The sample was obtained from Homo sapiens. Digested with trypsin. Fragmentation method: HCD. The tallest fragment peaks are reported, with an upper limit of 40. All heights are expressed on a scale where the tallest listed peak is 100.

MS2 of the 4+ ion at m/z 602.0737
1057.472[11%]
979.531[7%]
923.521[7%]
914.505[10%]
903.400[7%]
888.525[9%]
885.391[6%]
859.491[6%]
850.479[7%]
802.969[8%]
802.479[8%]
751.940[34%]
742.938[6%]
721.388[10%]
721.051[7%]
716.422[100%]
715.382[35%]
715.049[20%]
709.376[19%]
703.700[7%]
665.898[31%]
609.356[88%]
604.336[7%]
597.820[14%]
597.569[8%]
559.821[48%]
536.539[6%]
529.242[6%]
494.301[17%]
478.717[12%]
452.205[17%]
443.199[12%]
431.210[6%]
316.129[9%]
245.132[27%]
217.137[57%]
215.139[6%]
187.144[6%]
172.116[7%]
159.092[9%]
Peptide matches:
#1 MIWEQNTATIVMVTNLKERK	99%
Mods: none; Mass error: +2.1 ppm; Bonds covered: 11 of 19; Species: Homo sapiens; Order not shown by the fragments: M1-I2, N6-T7, T14-K20
Assignments: 888.525 is y7 | 494.301 is y8++ | 559.821 is y9++ | 609.356 is y10++ | 665.898 is y11++ | 716.422 is y12++ | 751.940 is y13++ | 859.491 is y15++ | 923.521 is y16++ | 721.051 is y18+++ | 245.132 is b2 | 431.210 is b3 | 903.400 is b7 | 742.938 is y13-H2O++ | 850.479 is y15-H2O++ | 914.505 is y16-H2O++ | 979.531 is y17-NH3++ | 885.391 is b7-H2O | 1057.472 is b9-H2O | 217.137 is a2 | 597.569 is precursor-H2O++++ | 597.820 is precursor-NH3++++ | 187.144 is int(TI-CO) | 215.139 is int(TI) | 316.129 is int(WE) | 159.092 is W immonium | 721.388 is y18+++ 13C